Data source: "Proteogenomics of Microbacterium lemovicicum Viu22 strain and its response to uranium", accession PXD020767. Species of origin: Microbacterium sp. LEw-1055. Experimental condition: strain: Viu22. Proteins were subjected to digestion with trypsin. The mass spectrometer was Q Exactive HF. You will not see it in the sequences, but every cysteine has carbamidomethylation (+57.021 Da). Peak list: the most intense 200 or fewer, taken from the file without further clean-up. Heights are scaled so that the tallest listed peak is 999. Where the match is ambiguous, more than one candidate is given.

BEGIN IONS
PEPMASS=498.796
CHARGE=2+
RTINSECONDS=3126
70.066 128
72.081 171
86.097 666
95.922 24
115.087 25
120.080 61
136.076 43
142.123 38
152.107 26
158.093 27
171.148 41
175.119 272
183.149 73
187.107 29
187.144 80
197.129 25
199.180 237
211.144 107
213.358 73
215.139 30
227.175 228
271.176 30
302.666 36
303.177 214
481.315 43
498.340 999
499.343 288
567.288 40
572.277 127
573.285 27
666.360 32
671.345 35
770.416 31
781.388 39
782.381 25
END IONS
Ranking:
1. LLVVGPDQR [99%]
Modified residues: none
Elemental formula: C44H77N13O13
Calculated monoisotopic mass: 995.5764 Da
Explained intensity: 49%
Bonds covered: 5 of 8
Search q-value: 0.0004
Measured neutral mass: 995.577 Da
Explained peaks: 70.066 -> Imm-P, 72.081 -> Imm-V, 86.097 -> Imm-L/I, 158.093 -> y1-NH3, 175.119 -> y1, 199.180 -> a2, 227.175 -> b2, 303.177 -> y2, 572.277 -> y5, 573.285 -> y5 M+1, 671.345 -> y6, 770.416 -> y7